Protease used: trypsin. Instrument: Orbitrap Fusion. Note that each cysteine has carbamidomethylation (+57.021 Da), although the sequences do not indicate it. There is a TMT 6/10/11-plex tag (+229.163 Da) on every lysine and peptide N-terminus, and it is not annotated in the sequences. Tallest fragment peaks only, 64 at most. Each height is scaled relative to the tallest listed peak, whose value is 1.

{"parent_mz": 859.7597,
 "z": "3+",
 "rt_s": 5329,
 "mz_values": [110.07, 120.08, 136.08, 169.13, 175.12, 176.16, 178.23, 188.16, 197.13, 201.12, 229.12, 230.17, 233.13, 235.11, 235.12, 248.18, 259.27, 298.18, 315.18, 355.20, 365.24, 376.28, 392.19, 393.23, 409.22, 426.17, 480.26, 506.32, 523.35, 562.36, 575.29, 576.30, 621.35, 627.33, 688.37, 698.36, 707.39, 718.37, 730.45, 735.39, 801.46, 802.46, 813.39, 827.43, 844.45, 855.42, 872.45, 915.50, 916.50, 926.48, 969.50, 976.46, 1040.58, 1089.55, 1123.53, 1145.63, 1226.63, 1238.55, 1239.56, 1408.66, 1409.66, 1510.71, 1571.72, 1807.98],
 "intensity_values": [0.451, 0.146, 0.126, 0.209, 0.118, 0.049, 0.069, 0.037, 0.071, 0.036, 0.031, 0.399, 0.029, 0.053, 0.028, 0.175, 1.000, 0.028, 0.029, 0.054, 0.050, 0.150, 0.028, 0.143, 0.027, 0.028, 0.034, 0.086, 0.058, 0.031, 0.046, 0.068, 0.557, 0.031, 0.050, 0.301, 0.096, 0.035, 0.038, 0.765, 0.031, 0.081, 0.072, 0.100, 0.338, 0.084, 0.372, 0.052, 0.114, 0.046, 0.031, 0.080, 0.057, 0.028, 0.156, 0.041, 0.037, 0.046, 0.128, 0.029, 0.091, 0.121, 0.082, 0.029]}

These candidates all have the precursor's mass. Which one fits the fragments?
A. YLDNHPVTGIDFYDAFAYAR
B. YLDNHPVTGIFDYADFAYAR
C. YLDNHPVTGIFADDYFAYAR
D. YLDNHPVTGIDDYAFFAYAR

Option: A; peptide: YLDNHPVTGIDFYDAFAYAR.

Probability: 99%
Fragment ions:
110.07: imm. H
120.08: imm. F
136.08: imm. Y
169.13: internal PV-CO
175.12: y1
197.13: internal PV
201.12: internal VT
229.12: internal LD
230.17: whole tag
235.11: internal AY
235.12: internal HP
298.18: internal PVT
355.20: internal PVTG
365.24: a1
392.19: y3-NH3
393.23: b1
409.22: y3
426.17: internal DFY
480.26: y4
506.32: b2
621.35: b3
627.33: y5
698.36: y6
707.39: a4
718.37: b4-NH3
735.39: b4
813.39: y7
844.45: a5
855.42: b5-NH3
872.45: b5
969.50: b6
976.46: y8
1123.53: y9
1226.63: b9
1238.55: y10
1408.66: y12